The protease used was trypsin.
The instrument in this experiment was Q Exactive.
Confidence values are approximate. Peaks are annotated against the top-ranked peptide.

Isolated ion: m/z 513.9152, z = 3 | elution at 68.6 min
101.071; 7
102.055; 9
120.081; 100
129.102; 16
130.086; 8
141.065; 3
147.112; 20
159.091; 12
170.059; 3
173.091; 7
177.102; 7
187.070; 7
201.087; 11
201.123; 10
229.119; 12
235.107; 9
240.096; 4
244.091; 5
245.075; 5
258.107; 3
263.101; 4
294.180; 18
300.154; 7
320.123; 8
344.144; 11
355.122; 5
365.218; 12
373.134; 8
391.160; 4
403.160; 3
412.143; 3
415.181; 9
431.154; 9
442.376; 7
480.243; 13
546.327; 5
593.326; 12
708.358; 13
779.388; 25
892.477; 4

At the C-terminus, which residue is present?
Lysine, i.e. K.

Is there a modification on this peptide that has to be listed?
No, none.

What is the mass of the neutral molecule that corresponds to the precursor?
That works out to 1538.724 Da: (m/z − 1.00728) × 3.

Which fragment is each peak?
147.112 (y1); 294.180 (y2); 365.218 (y3); 480.243 (y4); 593.326 (y5); 708.358 (y6); 779.388 (y7); 892.477 (y8); 201.087 (b2); 129.102 (y1-H2O); 130.086 (y1-NH3); 173.091 (a2); 187.070 (AD internal); 201.123 (DI-CO internal); 229.119 (DI internal); 240.096 (EQ-H2O internal); 244.091 (QD internal); 258.107 (EQ internal); 300.154 (IAD internal); 320.123 (DGF internal); 344.144 (DID internal); 355.122 (EQD-H2O internal); 373.134 (EQD internal); 415.181 (ADID internal); 101.071 (immonium Q); 102.055 (immonium E); 120.081 (immonium F)

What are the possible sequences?
AEQDGFIADIDAFK
Confidence in the match: confident
Competing matches: none close